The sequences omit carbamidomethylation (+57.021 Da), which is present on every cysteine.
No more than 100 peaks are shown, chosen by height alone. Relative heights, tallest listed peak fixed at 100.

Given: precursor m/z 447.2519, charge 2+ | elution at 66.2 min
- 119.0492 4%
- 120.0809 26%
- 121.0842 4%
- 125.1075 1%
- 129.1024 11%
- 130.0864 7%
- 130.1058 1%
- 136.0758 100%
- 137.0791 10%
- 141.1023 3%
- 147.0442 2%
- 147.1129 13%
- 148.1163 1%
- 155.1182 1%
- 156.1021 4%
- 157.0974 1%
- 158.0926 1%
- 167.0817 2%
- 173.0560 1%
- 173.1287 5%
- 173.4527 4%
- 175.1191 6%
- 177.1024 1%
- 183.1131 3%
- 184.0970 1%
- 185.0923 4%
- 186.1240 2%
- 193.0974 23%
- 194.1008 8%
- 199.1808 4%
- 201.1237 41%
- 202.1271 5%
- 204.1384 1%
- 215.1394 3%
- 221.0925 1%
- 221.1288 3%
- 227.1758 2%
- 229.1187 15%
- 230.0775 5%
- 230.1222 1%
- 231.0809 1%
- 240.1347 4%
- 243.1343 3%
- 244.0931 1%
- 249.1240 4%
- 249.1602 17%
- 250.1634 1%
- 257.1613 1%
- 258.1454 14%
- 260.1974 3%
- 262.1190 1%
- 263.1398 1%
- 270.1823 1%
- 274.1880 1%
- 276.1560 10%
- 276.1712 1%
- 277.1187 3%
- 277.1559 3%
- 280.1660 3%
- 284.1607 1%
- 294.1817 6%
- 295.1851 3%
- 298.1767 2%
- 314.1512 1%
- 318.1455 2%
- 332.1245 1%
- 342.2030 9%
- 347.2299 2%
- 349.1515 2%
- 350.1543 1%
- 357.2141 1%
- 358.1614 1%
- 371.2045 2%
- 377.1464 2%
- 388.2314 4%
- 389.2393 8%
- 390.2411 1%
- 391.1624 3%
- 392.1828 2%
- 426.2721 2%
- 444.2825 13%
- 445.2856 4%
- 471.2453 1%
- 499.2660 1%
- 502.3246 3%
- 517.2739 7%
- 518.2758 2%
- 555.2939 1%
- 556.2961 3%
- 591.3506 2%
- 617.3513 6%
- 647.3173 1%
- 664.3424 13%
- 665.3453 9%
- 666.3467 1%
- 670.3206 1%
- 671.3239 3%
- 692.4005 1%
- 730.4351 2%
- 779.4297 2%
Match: YLDIIEK (high)
Modified residues: none | Molecular formula: C42H68N8O13 | Monoisotopic mass: 892.4906 Da | Precursor mass error: -1.5 ppm | Explained intensity: 41% | Backbone bonds with an ion: 6 of 6 | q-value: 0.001 | Source protein: Cytidylyltransferase (spsF, D5RFG0) | Protein positions: 419-425 | Observed mass: 892.489 Da
Fragment matches:
  147.1129 y1
  276.1560 y2
  389.2393 y3
  502.3246 y4
  617.3513 y5
  730.4351 y6
  277.1559 b2
  392.1828 b3
  129.1024 y1-H2O
  130.0864 y1-NH3
  258.1454 y2-H2O
  249.1602 a2
  342.2030 internal-LDI
  471.2453 internal-DIIE
  136.0758 immonium Y
  130.1058 y1-H2O isotope
  137.0791 immonium Y isotope
  148.1163 y1 isotope
  250.1634 a2 isotope
  390.2411 y3 isotope
Probably co-isolated: LSTFPSIK (2+), giving b2 201.1237, y2 260.1974, y3 347.2299, y4 444.2825, y5 591.3506, y6 692.4005, y7 779.4297

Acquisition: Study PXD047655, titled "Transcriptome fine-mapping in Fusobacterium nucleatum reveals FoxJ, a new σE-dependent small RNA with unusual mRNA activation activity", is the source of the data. The sample was sourced from Fusobacterium nucleatum subsp. nucleatum ATCC 23726. The protein sample was treated with trypsin for digestion. Recorded with HCD fragmentation (instrument: Orbitrap Fusion).